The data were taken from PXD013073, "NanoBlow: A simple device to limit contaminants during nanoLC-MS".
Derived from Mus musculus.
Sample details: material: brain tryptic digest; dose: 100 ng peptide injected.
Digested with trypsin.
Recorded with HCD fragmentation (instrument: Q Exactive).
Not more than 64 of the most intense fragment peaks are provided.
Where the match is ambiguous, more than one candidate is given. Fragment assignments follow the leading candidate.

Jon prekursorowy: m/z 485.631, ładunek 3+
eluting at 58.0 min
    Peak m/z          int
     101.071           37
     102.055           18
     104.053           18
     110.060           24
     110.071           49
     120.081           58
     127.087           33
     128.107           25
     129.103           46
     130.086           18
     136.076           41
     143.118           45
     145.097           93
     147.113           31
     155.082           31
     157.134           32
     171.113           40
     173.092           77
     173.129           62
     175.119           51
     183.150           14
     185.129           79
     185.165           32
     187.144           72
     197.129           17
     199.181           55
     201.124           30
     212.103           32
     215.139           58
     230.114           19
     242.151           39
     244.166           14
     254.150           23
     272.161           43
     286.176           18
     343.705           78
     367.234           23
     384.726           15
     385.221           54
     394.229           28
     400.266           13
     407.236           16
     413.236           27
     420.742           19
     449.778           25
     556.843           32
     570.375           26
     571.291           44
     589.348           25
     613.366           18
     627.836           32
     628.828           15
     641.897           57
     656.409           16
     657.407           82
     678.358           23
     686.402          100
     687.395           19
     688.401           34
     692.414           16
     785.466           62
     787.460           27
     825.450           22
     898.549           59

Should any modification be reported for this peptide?
None.

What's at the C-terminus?
Lysine, i.e. K.

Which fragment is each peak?
y1	147.113
y2	244.166
y3	400.266
y5	570.375
y6	657.407
y7	785.466
y8	898.549
y8(2+)	449.778
y10(2+)	556.843
y12(2+)	641.897
y13(2+)	692.414
b2	173.092
b3	230.114
y1-H2O	129.103
y1-NH3	130.086
y7-NH3(2+)	384.726
b2-H2O	155.082
b3-H2O	212.103
a2	145.097
internal TGL-H2O	254.150
internal TGL	272.161
Imm-Q	101.071

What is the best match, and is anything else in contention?
ATGLTILQSGIRPK
Certainty: confident

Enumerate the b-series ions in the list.
b2 and b3.

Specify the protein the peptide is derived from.
Receptor-type tyrosine-protein phosphatase N2 (Ptprn2, P80560), residues 570 to 583.